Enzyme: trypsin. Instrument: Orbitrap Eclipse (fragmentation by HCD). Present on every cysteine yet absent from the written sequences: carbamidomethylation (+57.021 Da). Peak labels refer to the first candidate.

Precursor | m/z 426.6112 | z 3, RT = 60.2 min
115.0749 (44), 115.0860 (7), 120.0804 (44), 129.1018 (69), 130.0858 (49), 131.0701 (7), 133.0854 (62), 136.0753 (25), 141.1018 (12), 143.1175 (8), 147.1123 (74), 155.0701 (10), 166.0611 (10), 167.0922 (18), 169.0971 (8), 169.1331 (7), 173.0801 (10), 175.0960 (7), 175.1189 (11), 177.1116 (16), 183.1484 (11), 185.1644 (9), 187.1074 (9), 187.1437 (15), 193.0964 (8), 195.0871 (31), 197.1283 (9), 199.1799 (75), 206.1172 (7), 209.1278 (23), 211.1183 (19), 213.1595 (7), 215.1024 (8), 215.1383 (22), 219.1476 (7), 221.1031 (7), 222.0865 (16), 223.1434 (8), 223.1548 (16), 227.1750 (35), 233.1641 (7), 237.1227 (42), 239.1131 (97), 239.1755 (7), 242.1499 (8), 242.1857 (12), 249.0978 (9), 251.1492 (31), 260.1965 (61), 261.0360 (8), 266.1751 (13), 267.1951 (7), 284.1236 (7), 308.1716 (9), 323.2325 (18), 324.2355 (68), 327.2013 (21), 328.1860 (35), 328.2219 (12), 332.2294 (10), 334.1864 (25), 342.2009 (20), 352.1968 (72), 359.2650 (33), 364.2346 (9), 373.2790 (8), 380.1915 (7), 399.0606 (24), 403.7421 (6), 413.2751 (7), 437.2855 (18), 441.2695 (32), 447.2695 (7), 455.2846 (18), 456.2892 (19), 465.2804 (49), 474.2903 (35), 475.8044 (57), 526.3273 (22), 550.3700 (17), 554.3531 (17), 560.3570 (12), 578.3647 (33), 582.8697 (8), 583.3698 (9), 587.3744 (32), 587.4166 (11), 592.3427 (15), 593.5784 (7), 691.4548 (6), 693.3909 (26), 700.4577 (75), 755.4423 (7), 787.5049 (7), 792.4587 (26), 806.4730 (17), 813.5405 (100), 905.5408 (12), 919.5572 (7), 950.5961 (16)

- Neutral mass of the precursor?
  1276.812 Da, found by subtracting 1.00728 from the m/z and multiplying the difference by 3.

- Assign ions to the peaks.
  129.1018 -> y1-H2O; 130.0858 -> y1-NH3; 147.1123 -> y1; 199.1799 -> a2; 227.1750 -> b2; 242.1857 -> y2-H2O; 260.1965 -> y2; 328.1860 -> int IDV; 328.2219 -> b3; 334.1864 -> int LTH-H2O; 342.2009 -> int LID; 352.1968 -> int LTH; 359.2650 -> y3; 364.2346 -> int HLL; 437.2855 -> a4; 441.2695 -> int LIDV; 447.2695 -> b4-H2O; 455.2846 -> int LLID; 465.2804 -> b4; 474.2903 -> y4; 475.8044 -> y8++; 526.3273 -> y9++; 550.3700 -> a5; 560.3570 -> b5-H2O; 578.3647 -> b5; 582.8697 -> y10++; 583.3698 -> y10++ isotope; 587.3744 -> y5; 700.4577 -> y6; 813.5405 -> y7; 919.5572 -> b8; 950.5961 -> y8

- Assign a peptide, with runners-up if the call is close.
  1) LLTHLLIDVLK, probability 95%